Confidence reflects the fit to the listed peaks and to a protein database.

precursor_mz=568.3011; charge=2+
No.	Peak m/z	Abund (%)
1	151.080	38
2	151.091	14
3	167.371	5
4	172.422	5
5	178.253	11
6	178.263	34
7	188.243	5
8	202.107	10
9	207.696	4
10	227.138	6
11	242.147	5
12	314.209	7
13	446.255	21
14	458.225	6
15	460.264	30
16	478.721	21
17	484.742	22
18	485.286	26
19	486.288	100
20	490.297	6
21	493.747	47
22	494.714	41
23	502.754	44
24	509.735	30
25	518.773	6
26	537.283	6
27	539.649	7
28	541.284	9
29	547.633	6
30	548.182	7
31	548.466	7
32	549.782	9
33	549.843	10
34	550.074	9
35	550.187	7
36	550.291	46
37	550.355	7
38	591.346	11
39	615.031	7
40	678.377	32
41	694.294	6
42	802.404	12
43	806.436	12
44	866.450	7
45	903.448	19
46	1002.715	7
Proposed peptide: SEIQSTRTTI (99%)
PTMs: none
Elemental formula: C46H82N14O19
Theoretical neutral mass: 1134.5881 Da
Explained intensity: 28%
Backbone bonds with an ion: 8 of 9
From protein: Adhesion G protein-coupled receptor L4 (ADGRL4, Q9HBW9)
Species: Homo sapiens
Order not fixed by the main ion series: S1-E2
Assignments: 493.75: b9-H2O(2+) | 502.75: b9(2+) | 678.38: y6 | 460.26: y8(2+) | 903.45: b8 | 802.40: b7 | 806.44: y7 | 591.35: y5 | 490.30: y4 | 458.23: b4

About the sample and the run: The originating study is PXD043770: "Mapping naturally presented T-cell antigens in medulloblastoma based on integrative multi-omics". Source species: Homo sapiens. Experimental condition: material: brain tumor tissue; clinical group: medulloblastoma; extract: HLA class I immunoprecipitation (W6/32). Sample preparation did not include digestion with a protease. The spectra come from Orbitrap Fusion Lumos, and fragmentation was by CID.